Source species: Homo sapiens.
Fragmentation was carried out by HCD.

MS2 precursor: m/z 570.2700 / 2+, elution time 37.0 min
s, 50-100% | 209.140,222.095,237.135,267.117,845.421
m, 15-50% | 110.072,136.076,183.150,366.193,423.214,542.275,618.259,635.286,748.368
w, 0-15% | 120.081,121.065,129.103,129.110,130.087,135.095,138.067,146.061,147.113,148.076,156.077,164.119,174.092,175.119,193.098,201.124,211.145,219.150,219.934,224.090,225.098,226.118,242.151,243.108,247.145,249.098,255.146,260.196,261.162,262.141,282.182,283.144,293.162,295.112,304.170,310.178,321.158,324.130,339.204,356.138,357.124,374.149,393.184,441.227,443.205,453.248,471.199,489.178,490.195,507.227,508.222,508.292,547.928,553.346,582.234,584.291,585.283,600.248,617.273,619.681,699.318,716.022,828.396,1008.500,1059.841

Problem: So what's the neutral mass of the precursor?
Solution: 1138.525 Da, where the mass equals 2 times (m/z − 1.00728).

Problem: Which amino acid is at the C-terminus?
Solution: K (lysine).

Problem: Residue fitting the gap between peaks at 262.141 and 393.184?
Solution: Observed difference: 131.043. Matching residue: methionine (M). Residue mass: 131.040.

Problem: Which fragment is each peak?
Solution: 147.11 = y1, 262.14 = y2, 393.18 = y3, 507.23 = y4, 635.29 = y5, 748.37 = y6, 845.42 = y7, 423.21 = y7²⁺, 295.11 = b2, 129.10 = y1-H2O, 130.09 = y1-NH3, 490.20 = y4-NH3, 617.27 = y5-H2O, 618.26 = y5-NH3, 828.40 = y7-NH3, 267.12 = a2, 183.15 = PI-CO internal, 211.15 = PI internal, 242.15 = IQ internal, 243.11 = QN internal, 339.20 = PIQ internal, 374.15 = QNM internal, 453.25 = PIQN internal, 489.18 = QNMD internal, 584.29 = PIQNM internal, 699.32 = PIQNMD internal, 136.08 = Y immonium

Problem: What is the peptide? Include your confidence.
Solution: MYPIQNMDK, probability 0.90